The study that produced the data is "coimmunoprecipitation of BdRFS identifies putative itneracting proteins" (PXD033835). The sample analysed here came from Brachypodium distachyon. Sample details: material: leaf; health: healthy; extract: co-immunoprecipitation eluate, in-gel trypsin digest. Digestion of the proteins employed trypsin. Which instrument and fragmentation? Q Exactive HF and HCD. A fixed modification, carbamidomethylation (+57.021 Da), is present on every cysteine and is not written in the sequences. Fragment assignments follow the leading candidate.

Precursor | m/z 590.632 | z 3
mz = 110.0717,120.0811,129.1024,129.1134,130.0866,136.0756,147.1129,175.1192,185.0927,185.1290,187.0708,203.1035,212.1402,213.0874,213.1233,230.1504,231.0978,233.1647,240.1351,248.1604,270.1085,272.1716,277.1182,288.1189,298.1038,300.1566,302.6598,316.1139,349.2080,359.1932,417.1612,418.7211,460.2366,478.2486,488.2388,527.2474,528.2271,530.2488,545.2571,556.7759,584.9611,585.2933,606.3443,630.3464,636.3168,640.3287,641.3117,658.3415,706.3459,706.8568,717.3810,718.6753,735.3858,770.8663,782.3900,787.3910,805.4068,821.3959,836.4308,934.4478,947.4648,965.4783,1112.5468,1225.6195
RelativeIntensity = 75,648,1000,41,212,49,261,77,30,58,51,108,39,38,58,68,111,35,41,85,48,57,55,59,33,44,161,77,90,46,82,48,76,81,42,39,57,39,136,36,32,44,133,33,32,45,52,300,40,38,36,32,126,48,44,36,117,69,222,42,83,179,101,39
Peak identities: 147.1129 is y1 | 248.1604 is y2 | 349.2080 is y3 | 478.2486 is y4 | 606.3443 is y5 | 735.3858 is y6 | 836.4308 is y7 | 418.7211 is y7++ | 965.4783 is y8 | 1112.5468 is y9 | 556.7759 is y9++ | 1225.6195 is y10 | 706.3459 is y12++ | 770.8663 is y13++ | 821.3959 is y14++ | 230.1504 is b2 | 359.1932 is b3 | 545.2571 is b5 | 658.3415 is b6 | 805.4068 is b7 | 934.4478 is b8 | 129.1024 is y1-H2O | 130.0866 is y1-NH3 | 460.2366 is y4-H2O | 717.3810 is y6-H2O | 947.4648 is y8-H2O | 212.1402 is b2-H2O | 213.1233 is b2-NH3 | 527.2474 is b5-H2O | 528.2271 is b5-NH3 | 640.3287 is b6-H2O | 641.3117 is b6-NH3 | 787.3910 is b7-H2O | 630.3464 is a6 | 584.9611 is precursor-NH3+++ | 185.0927 is internal TT-H2O | 187.0708 is internal EG | 203.1035 is internal TT | 213.0874 is internal TE-H2O | 231.0978 is internal TE | 270.1085 is internal TEG-H2O | 277.1182 is internal FE | 288.1189 is internal TEG | 298.1038 is internal EGE-H2O | 300.1566 is internal GEL | 316.1139 is internal EGE | 417.1612 is internal TEGE | 120.0811 is imm(F) | 585.2933 is precursor-NH3+++ 13C
Top candidate: KTEGELFETEKETTK
Conf.: 99%
Other candidates: n/a
Chemical formula: C76H124N18O30; Theoretical neutral mass: 1768.8731 Da; Matched intensity: 87%; Bond coverage: 13 of 14; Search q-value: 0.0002; Protein match: 60S ribosomal protein L6 (LOC100823288, I1IB33); Measured neutral mass: 1768.874 Da